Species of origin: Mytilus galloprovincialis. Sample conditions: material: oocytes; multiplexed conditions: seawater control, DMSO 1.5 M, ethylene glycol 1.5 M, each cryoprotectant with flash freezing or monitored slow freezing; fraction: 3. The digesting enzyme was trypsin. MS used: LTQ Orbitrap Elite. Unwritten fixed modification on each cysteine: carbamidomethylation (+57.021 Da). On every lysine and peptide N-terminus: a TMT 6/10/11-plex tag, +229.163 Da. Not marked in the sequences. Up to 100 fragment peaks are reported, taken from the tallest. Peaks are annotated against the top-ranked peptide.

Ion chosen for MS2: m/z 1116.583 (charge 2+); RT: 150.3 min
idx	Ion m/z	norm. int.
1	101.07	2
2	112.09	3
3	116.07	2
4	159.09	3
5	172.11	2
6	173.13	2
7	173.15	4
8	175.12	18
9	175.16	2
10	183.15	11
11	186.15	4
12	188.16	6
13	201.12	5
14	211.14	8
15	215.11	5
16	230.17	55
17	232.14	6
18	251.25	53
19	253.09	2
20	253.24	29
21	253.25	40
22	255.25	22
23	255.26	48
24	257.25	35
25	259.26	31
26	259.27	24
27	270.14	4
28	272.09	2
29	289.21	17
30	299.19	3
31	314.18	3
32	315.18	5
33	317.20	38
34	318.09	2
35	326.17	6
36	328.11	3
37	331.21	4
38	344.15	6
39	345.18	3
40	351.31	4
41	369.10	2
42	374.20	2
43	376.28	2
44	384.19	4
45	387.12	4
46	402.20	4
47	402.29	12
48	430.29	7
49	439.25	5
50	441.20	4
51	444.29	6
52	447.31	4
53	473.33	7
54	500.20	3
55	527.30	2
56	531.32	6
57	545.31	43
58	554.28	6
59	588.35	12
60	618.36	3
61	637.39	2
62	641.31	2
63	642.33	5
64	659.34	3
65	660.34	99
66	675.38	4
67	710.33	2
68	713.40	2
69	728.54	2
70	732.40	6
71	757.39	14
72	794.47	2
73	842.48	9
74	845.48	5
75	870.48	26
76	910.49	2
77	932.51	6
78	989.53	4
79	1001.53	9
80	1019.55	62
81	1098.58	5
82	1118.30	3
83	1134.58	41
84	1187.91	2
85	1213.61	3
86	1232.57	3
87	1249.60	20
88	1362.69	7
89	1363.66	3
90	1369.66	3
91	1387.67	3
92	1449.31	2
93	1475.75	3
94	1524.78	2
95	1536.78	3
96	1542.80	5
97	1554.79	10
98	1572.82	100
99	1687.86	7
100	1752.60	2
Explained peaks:
175.12,y1 +R
232.14,y2 +G
331.21,y3 +V
444.29,y4 +L
531.32,y5 +S
618.36,y6 +S
675.38,y7 +G
732.40,y8 +G
845.48,y9 +L
932.51,y10 +S
1019.55,y11 +S
1134.58,y12 +D
1249.60,y13 +D
1362.69,y14 +I
1475.75,y15 +I
1572.82,y16 +P
1687.86,y17 +D
317.20,b1 +S
430.29,b2 +L
545.31,b3 +D
660.34,b4 +D
757.39,b5 +P
870.48,b6 +I
1098.58,b8 +ID
1213.61,b9 +D
1387.67,b11 +SS
215.11,y2-NH3
314.18,y3-NH3
1001.53,y11-H2O
1232.57,y13-NH3
527.30,b3-H2O
642.33,b4-H2O
1369.66,b11-H2O
289.21,a1
402.29,a2
842.48,a6
173.13,internal SL-CO
183.15,internal PI-CO
201.12,internal SL
211.14,internal PI
318.09,internal DDS
326.17,internal DPI
328.11,internal DDP
344.15,internal LDD
345.18,internal SSLG
439.25,internal DPII
441.20,internal LDDP
554.28,internal PIIDD
641.31,internal PIIDDS
112.09,R-NH3 immonium
230.17,cleaved tag
Assignment: SLDDPIIDDSSLGGSSLVGR, probability 0.99
Modified residues: only the fixed ones | Calculated monoisotopic mass: 2231.1484 Da | Bond coverage: 19 of 19 | Protein: Obscurin-RhoGEF (MGAL_10B050380, A0A8B6D3Z8) | Location: 2870-2889 | Species: Mytilus galloprovincialis | Neutral mass: 2231.151 Da | Order not shown by the fragments: none